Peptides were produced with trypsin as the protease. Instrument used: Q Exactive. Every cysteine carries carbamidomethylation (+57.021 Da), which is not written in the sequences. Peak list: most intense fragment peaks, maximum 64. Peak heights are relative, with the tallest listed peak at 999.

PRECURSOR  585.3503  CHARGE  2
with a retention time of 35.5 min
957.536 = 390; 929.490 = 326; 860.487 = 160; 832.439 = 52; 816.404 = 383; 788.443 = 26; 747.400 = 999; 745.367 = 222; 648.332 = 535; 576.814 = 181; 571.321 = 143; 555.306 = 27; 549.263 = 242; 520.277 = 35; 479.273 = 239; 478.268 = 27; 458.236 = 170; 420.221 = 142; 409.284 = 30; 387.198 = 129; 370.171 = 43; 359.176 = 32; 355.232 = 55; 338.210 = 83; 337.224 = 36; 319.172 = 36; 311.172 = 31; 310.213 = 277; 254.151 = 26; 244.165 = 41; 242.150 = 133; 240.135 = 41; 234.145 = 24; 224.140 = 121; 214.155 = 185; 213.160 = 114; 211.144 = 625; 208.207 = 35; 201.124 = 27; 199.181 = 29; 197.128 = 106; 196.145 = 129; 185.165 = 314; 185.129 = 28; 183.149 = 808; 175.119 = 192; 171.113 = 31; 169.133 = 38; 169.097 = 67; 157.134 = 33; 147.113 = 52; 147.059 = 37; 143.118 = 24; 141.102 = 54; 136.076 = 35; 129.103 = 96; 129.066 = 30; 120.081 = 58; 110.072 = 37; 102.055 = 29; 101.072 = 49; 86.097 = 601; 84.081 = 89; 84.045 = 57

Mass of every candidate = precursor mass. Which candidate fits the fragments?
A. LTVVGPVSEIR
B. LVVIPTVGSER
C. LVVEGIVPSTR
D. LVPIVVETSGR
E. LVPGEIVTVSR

The answer is LVPIVVETSGR, option D.

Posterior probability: 0.99
Identified fragments: 747.400 y(7) | 183.149 internal PI-CO | 211.144 internal PI | 86.097 imm(L/I) | 648.332 y(6) | 957.536 y(9) | 185.165 a(2) | 310.213 b(3) | 549.263 y(5) | 479.273 y(9)^2 | 175.119 y(1) | 860.487 y(8) | 420.221 y(4) | 213.160 b(2) | 197.128 internal VP | 84.045 imm(E-H2O) | 169.133 internal VP-CO | 319.172 y(3) | 409.284 internal VPIV | 102.055 imm(E)